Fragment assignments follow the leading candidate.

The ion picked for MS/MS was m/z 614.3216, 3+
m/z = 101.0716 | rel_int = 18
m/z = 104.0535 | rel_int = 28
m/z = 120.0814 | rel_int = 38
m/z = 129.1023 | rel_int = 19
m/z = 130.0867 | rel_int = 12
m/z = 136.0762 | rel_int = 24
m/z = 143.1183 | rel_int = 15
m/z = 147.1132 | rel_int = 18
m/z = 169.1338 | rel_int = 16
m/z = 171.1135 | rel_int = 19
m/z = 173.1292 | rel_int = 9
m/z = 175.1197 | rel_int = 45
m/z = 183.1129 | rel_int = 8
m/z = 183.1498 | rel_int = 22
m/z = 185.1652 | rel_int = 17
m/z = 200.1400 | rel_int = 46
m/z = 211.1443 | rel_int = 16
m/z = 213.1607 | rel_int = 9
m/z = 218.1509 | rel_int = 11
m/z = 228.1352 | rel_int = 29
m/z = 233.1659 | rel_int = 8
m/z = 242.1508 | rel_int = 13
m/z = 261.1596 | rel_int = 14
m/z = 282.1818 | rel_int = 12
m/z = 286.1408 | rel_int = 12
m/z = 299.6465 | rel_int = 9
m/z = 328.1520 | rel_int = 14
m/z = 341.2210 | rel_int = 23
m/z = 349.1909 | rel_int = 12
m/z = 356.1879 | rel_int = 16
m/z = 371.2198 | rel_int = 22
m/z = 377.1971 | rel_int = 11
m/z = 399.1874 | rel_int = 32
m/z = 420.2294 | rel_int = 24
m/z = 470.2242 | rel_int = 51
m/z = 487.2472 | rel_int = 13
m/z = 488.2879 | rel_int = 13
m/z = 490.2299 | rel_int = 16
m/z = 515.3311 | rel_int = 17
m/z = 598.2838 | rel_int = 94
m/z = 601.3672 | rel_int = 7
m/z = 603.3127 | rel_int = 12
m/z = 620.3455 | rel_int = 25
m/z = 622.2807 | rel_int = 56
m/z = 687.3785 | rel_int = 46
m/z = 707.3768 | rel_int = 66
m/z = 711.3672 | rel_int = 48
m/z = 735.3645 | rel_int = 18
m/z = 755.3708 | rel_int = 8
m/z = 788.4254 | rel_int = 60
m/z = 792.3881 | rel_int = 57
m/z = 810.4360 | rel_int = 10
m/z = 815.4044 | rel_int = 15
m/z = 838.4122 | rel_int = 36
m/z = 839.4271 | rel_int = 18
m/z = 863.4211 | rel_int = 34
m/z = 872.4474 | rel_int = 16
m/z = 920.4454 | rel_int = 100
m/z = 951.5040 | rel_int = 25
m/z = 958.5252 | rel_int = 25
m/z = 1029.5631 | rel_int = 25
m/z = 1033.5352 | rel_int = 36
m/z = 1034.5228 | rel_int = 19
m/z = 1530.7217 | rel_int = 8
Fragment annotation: {"y7": 707.3768, "y2-H2O": 200.1400, "imm F": 120.0814, "y10-NH3": 1033.5352, "y8": 838.4122, "imm M": 104.0535, "y6": 620.3455, "y9": 951.5040, "y4": 420.2294, "b2": 171.1135, "y1-H2O": 129.1023, "y1": 147.1132, "b5": 490.2299, "b9-H2O": 872.4474, "a2": 143.1183, "b3": 286.1408, "b6": 603.3127, "y1-NH3": 130.0867, "y3": 349.1909, "y2": 218.1509}
Call: LGDFGISTVLMSTVAMAK (prob. 0.99)
Theoretical neutral mass: 1839.9474 Da | Intensity explained: 30% | Bonds covered: 12 of 17 | Organism: Trypanosoma brucei | Order not fixed by the main ion series: L1-G2, F4-G5, S7-V9, T13-V14

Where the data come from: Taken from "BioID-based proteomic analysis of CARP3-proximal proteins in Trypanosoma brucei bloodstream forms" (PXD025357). The sample was taken from Trypanosoma brucei. Sample conditions: material: cells; time: bloodstream form. Proteins were subjected to digestion with trypsin. Data were collected on Q Exactive. Note that fragments of known charge are reported as if singly charged.